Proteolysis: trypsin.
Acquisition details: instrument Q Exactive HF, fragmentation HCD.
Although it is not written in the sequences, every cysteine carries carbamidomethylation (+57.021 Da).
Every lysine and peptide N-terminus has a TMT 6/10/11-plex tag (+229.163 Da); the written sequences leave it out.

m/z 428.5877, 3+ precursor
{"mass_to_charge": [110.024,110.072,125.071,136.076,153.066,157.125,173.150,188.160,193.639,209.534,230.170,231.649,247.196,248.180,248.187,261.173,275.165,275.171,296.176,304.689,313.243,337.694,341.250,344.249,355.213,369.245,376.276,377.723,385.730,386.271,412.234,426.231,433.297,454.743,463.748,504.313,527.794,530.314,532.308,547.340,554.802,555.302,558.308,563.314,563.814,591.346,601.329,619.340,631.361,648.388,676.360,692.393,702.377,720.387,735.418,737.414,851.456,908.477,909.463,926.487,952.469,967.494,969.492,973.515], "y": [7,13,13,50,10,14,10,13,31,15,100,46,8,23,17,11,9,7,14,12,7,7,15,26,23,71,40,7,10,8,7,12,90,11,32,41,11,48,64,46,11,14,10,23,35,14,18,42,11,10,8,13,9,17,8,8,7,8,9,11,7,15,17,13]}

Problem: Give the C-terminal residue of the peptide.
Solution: K = lysine.

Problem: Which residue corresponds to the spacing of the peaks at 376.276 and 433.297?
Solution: The gap amounts to 57.021; the matching residue is glycine (G) at residue mass 57.021.

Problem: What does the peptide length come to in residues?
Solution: Its length is 7 residues.

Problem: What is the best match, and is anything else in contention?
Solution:
#1 RYSTNGK, probability 99%

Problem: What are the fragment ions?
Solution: 136.076 Imm-Y, 193.639 b(1)(2+), 230.170 whole tag, 275.171 b(2)(2+), 376.276 y(1), 386.271 b(1), 426.231 b(5)(2+), 433.297 y(2), 454.743 b(6)(2+), 530.314 y(3)-NH3, 532.308 b(2)-NH3, 547.340 y(3), 619.340 b(3)-NH3, 631.361 y(4)-NH3, 648.388 y(4), 720.387 b(4)-NH3, 735.418 y(5), 737.414 b(4), 851.456 b(5), 908.477 b(6)

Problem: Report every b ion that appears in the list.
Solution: b1, b2, b4, b5 and b6.

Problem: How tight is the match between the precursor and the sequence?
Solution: Compared with the calculated m/z (428.5873), the error amounts to +1.0 ppm.